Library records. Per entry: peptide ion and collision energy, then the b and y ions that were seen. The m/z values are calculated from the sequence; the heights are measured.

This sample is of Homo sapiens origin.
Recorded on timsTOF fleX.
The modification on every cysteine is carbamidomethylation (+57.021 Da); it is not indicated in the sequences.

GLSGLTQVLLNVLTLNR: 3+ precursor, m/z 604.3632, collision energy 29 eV
[756.425, 100] [b8]  [829.489, 60] [y7]  [942.573, 98] [y8]  [982.593, 25] [b10]  [1055.657, 80] [y9]  [1096.636, 25] [b11]

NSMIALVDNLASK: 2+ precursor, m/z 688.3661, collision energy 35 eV
[859.488, 13] [y8]  [930.525, 100] [y9]  [1043.609, 97] [y10]  [1071.550, 28] [b10]  [1174.650, 37] [y11]

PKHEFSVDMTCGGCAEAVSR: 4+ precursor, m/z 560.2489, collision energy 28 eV
[723.811, 97] [b13 2+]  [903.866, 42] [b16 2+]  [906.410, 18] [y9]  [940.452, 57] [b8]  [1071.493, 51] [b9]  [1172.541, 100] [b10]

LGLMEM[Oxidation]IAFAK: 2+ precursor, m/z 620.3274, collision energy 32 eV
[365.218, 53] [y3]  [696.375, 37] [y6]  [956.458, 90] [y8]  [1022.505, 64] [b9]  [1069.542, 100] [y9]  [1126.563, 59] [y10]

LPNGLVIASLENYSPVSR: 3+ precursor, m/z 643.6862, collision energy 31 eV
[532.772, 62] [y9 2+]  [707.445, 100] [b7]  [865.514, 16] [b9]  [951.453, 33] [y8]  [978.598, 54] [b10]  [1107.641, 35] [b11]

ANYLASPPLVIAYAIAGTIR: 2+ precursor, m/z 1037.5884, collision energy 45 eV
[717.357, 13] [b7]  [864.494, 67] [y8]  [927.493, 56] [b9]  [935.531, 100] [y9]  [1026.562, 76] [b10]  [1048.615, 81] [y10]  [1139.646, 95] [b11]  [1612.942, 45] [y16]

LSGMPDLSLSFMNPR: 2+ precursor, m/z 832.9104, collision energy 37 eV
[714.349, 41] [b7]  [914.465, 72] [b9]  [951.472, 84] [y8]  [1001.497, 86] [b10]  [1064.556, 100] [y9]

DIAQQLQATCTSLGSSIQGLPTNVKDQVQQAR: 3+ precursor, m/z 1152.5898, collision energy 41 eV
[777.423, 10] [y14 2+]  [941.511, 100] [y17 2+]  [969.500, 45] [b9]  [985.027, 60] [y18 2+]  [1070.079, 26] [y20 2+]

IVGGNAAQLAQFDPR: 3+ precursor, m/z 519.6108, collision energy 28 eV
[824.462, 9] [b9]  [846.447, 9] [y7]  [895.500, 42] [b10]  [974.505, 37] [y8]  [1023.558, 29] [b11]  [1045.542, 100] [y9]

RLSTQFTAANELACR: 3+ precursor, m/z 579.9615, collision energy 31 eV
[791.388, 67] [y14 2+]  [833.393, 100] [y7]  [834.447, 33] [b7]  [904.431, 64] [y8]  [905.484, 86] [b8]  [976.521, 39] [b9]  [1005.478, 91] [y9]  [1090.564, 19] [b10]

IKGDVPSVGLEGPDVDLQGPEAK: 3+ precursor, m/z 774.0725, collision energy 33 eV
[548.306, 100] [b11 2+]  [742.409, 24] [y7]  [812.415, 29] [y16 2+]  [846.446, 61] [b17 2+]  [853.478, 12] [b9]  [855.931, 59] [y17 2+]  [857.436, 12] [y8]  [904.457, 11] [y18 2+]
[910.475, 57] [b18 2+]  [938.986, 35] [b19 2+]  [953.991, 27] [y19 2+]  [956.505, 57] [y9]  [966.562, 26] [b10]  [1040.016, 46] [y21 2+]  [1071.532, 21] [y10]  [1087.552, 56] [b22 2+]
[1095.604, 73] [b11]  [1152.626, 12] [b12]  [1168.584, 44] [y11]  [1225.606, 85] [y12]  [1364.706, 60] [b14]

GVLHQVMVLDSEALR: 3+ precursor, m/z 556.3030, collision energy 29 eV
[690.342, 49] [y6]  [765.408, 14] [b7]  [864.476, 100] [b8]  [902.494, 63] [y8]  [977.560, 61] [b9]  [1033.535, 32] [y9]  [1132.603, 42] [y10]

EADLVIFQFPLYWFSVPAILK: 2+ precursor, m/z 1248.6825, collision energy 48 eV
[727.471, 33] [y7]  [874.540, 90] [y8]  [916.477, 93] [b8]  [1060.619, 100] [y9]  [1063.546, 33] [b9]